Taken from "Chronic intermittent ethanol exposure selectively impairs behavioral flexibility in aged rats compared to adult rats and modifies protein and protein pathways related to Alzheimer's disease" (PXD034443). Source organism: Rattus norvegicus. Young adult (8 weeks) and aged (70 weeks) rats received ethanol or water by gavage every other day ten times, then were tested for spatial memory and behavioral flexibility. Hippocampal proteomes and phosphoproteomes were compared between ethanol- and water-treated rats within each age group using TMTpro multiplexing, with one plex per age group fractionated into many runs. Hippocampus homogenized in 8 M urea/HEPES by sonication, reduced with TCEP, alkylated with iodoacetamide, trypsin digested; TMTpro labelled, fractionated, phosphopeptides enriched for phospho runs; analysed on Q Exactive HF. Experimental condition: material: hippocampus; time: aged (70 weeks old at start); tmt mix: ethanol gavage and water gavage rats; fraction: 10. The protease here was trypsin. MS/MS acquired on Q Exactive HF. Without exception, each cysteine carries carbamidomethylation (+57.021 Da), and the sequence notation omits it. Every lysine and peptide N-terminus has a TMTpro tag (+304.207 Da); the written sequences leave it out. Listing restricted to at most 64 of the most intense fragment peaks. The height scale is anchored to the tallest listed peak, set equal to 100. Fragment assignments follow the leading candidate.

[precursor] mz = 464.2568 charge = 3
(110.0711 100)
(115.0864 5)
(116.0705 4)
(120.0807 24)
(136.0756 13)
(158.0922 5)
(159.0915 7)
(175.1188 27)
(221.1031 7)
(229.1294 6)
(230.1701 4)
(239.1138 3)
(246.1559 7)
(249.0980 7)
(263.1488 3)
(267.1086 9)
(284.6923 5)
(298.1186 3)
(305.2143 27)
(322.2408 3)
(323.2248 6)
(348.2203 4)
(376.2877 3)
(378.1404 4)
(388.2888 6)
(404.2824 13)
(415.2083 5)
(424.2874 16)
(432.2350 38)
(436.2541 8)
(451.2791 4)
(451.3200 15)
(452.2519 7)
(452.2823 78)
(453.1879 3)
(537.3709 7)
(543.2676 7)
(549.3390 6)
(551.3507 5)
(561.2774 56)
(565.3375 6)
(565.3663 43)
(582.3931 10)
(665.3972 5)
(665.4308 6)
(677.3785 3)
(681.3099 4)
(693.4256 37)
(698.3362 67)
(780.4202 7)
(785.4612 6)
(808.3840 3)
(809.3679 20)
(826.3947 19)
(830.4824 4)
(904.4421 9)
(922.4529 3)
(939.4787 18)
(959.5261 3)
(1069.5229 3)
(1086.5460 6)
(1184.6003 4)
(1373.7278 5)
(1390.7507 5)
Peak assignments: 175.12 is y1, 246.16 is y2, 432.24 is y3, 561.28 is y4, 698.34 is y5, 826.39 is y6, 939.48 is y7, 452.28 is b1, 565.37 is b2, 693.43 is b3, 830.48 is b4, 959.53 is b5, 158.09 is y1-17, 229.13 is y2-17, 415.21 is y3-17, 543.27 is y4-18, 681.31 is y5-17, 808.38 is y6-18, 809.37 is y6-17, 922.45 is y7-17, 424.29 is a1, 537.37 is a2, 665.43 is a3, 1390.75 is prec, 239.11 is internal HE-28, 249.10 is internal HE-18, 267.11 is internal HE, 453.19 is internal HEW, 110.07 is imm H, 120.08 is imm F, 159.09 is imm W, 305.21 is cleaved tag
Assignment: FLQHEWAR
Reliability: very likely, 95%
PTMs: only the fixed ones | Formula: C59[13C]7H96N16[15N]2O15 | Calculated monoisotopic mass: 1389.7478 Da | Precursor mass error: +0.5 ppm | Explained intensity: 78% | Backbone bonds with an ion: 7 of 7 | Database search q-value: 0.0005 | Stretches of unproven order: none